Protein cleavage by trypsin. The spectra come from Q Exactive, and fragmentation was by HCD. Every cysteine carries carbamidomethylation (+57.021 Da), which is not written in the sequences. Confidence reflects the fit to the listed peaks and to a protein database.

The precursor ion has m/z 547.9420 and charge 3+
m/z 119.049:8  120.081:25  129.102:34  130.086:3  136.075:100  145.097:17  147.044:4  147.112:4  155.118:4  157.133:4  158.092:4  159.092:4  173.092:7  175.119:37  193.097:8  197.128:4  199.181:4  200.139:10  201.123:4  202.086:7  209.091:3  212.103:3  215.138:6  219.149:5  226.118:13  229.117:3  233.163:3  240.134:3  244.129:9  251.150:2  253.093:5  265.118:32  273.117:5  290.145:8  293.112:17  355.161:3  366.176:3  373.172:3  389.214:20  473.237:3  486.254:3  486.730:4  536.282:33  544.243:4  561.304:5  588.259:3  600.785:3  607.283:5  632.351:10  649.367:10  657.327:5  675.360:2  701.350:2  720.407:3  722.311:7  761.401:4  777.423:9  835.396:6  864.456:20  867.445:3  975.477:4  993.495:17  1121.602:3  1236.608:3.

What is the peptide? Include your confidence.
#1 YEIDKESGALFVDR, probability 99%

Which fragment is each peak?
175.119 (y1), 290.145 (y2), 389.214 (y3), 536.282 (y4), 649.367 (y5), 720.407 (y6), 777.423 (y7), 864.456 (y8), 993.495 (y9), 1121.602 (y10), 561.304 (y10++), 1236.608 (y11), 675.360 (y12++), 293.112 (b2), 158.092 (y1-NH3), 273.117 (y2-NH3), 975.477 (y9-H2O), 265.118 (a2), 201.123 (ID-CO internal), 229.117 (ID internal), 244.129 (DK internal), 355.161 (DKE-H2O internal), 373.172 (DKE internal), 486.254 (EIDK internal), 120.081 (imm. F), 136.075 (imm. Y)

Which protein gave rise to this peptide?
Inorganic pyrophosphatase (ppa, P0A7B0), residues 31 to 44.

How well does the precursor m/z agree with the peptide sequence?
The calculated m/z is 547.9421, so the error is -0.3 ppm.